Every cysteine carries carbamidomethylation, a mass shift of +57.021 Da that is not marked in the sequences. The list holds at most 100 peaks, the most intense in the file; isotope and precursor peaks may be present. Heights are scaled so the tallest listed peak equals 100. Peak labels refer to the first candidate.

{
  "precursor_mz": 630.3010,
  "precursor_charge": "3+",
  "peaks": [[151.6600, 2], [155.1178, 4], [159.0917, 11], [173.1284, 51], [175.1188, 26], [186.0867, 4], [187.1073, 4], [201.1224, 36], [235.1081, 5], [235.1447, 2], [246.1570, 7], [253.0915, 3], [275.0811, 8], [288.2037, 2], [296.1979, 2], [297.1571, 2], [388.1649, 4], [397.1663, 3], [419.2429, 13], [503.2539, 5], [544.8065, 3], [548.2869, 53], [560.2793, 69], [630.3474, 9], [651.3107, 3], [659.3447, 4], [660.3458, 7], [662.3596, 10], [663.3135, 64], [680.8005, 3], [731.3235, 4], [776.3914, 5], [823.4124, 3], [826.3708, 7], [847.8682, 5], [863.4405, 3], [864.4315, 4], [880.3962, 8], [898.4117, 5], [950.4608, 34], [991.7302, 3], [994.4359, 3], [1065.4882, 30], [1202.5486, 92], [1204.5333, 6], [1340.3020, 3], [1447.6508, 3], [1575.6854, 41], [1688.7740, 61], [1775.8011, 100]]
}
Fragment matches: y1 175.1188 | y3 419.2429 | y4 548.2869 | y5 663.3135 | y6 776.3914 | y8 950.4608 | y9 1065.4882 | y10 1202.5486 | y11²⁺ 651.3107 | y12²⁺ 731.3235 | y13 1575.6854 | y14 1688.7740 | y15 1775.8011 | b2 201.1224 | b3-H2O 296.1979 | a2 173.1284 | int(HD) 253.0915 | int(NC) 275.0811 | int(LNC) 388.1649 | int(CVH) 397.1663
Proposed sequence: LSLNCVHDSSIN[+0.9840]ELMR (prob. 99%)
PTMs: deamidation on N12
Formula: C77H129N23O28S2
Monoisotopic mass: 1887.8819 Da
Precursor error: -0.4 ppm
Source protein: Nop domain-containing protein (nol-58, O45012)
Protein positions: 101-116
Species: Caenorhabditis elegans
Order not fixed by the main ion series: L14-M15

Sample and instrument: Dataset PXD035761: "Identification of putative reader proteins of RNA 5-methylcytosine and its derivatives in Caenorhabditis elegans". The origin of the sample is Caenorhabditis elegans. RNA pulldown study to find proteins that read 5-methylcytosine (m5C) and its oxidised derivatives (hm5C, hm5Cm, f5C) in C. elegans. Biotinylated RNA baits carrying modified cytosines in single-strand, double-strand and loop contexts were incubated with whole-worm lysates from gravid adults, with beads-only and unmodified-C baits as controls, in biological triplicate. Conditions of this sample: material: whole worm lysate, RNA bait pulldown; time: gravid adult; medium: NGM plates with E. coli HB101. Protein cleavage by trypsin. The peptides were measured on Q Exactive. The software merged each recognised isotope cluster into one peak at charge 1.